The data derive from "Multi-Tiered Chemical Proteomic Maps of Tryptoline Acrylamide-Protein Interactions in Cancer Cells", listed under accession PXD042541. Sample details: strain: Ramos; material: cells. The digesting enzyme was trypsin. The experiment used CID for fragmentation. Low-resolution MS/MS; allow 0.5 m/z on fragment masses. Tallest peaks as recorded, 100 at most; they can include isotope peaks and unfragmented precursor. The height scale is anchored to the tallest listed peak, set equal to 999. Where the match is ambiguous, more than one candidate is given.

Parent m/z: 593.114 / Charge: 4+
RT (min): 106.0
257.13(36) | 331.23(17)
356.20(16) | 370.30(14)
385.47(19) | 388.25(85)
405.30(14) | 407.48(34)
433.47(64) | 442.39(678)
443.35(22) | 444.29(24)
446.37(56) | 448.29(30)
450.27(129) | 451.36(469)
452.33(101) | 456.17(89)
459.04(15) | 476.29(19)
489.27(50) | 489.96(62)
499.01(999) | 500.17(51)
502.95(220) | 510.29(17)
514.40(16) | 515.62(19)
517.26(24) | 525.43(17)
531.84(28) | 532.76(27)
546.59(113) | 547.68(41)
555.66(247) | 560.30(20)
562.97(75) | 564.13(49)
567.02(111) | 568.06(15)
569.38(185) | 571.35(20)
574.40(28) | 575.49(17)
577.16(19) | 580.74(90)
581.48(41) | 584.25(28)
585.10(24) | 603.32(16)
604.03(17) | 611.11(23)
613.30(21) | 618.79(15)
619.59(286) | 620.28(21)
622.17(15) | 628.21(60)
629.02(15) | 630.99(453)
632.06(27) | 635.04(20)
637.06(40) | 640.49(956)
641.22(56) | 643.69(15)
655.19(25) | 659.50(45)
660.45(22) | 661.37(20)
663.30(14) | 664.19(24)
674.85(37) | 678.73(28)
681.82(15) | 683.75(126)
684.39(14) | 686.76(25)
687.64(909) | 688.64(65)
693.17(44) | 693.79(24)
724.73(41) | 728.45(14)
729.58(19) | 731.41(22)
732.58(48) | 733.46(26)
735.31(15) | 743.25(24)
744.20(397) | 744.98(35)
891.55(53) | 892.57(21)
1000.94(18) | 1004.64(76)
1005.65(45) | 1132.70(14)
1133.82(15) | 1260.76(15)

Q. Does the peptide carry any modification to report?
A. Yes, record a TMTpro tag on the N-terminus, a TMTpro tag on K11 and a TMTpro tag on K12.

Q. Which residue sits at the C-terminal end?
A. It is lysine (K).

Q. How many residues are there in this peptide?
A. Peptide length = 12 residues.

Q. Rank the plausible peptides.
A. {"[+304.2071]-QVEDDIQQLLK[+304.2071]K[+304.2071]": "99%"}

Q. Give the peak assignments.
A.
ion	m/z
y1	451.36
y2++	442.39
y3++	499.01
y4++	555.66
y5++	619.59
y6++	683.75
y6+++	456.17
b5	891.55
b6	1004.64
b6++	502.95
b7++	567.02
b8++	630.99
b9++	687.64
b10++	744.20
y1 iso1	452.33
b5 iso1	892.57
b6 iso1	1005.65